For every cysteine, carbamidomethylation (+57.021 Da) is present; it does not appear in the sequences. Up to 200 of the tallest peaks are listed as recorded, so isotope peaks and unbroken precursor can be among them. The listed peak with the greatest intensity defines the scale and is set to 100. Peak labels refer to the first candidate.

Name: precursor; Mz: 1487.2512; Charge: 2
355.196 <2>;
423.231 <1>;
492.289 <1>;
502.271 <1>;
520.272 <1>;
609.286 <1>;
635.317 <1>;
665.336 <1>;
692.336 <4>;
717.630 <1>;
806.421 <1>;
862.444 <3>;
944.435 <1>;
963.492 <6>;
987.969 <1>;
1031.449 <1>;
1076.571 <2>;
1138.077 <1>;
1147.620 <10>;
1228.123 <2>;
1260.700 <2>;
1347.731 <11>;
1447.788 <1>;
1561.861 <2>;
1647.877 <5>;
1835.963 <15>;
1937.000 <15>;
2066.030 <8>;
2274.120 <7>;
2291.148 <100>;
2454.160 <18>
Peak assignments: 355.196 = b4-H2O | 423.231 = y3 | 502.271 = b5-H2O | 520.272 = b5 | 635.317 = y5 | 665.336 = b6-H2O | 692.336 = y6 | 862.444 = y8 | 963.492 = y9 | 1076.571 = y10 | 1147.620 = y11 | 1260.700 = y12 | 1347.731 = y13 | 1647.877 = y16 | 1835.963 = y18 | 1937.000 = y19 | 2066.030 = y20 | 2274.120 = y22-NH3 | 2291.148 = y22
Candidates, best first:
- SITAFYPQETSTSNVSIAITGLGPDFTR 0.99
Formula: C132H205N33O45 | Calculated monoisotopic mass: 2972.4767 Da | Mass error: +3.7 ppm | Backbone bonds with an ion: 15 of 27 | From protein: PsbP domain-containing protein 3, chloroplastic (PPD3, Q9S720) | Location: 118-145 | Protein's organism: Arabidopsis thaliana | Observed mass: 2972.488 Da

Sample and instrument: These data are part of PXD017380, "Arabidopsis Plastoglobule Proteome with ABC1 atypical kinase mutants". Species of origin: Arabidopsis thaliana. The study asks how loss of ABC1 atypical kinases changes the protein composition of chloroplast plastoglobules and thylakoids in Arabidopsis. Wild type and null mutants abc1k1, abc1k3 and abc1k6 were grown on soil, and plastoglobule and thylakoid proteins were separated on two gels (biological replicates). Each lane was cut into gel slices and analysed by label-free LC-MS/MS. Recorded for this sample: strain: Col-0; time: 2.5 weeks growth; medium: soil, 16 hour photoperiod. The digestion used trypsin. The mass spectrometer was Q Exactive.